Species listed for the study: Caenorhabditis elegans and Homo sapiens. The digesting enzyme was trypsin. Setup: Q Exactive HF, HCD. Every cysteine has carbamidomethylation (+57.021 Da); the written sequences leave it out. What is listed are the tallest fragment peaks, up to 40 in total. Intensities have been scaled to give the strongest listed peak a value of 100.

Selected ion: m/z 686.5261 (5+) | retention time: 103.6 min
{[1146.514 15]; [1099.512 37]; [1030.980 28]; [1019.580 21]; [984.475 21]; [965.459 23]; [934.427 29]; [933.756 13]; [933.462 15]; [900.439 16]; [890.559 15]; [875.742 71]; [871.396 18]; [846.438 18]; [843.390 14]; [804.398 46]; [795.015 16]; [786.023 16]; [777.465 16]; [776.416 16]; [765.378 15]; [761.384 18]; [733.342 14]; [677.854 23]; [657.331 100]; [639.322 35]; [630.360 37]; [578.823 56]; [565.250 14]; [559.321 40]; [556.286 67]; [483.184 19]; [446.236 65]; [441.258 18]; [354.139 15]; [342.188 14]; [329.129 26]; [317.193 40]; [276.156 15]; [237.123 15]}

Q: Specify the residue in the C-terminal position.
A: R = arginine.

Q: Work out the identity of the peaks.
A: {"b6": 657.331, "y23+++": 875.742, "b5": 556.286, "y4": 446.236, "b7": 804.398, "y5": 559.321, "y3": 317.193, "y19++": 1099.512, "y6": 630.360, "b6-H2O": 639.322, "y18++": 1030.980, "internal PAC": 329.129, "y17++": 965.459, "y8": 846.438, "b4": 441.258, "b20+++": 795.015, "y9": 933.462, "b3": 342.188, "y19+++": 733.342, "y22+++": 843.390, "b24+++": 933.756}

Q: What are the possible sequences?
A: RANVDTFPACVHMMSNEREHLSSEALEAAR, almost certain, 99%

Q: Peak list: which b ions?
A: b3, b4, b5, b6, b7, b20 and b24.

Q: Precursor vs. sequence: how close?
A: The m/z should be 686.5237 in theory, so the error is +3.5 ppm.

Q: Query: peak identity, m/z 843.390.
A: That peak, m/z 843.390, is y22+++: the last 22 residues (ACVHMMSNEREHLSSEALEAAR), charge 3+.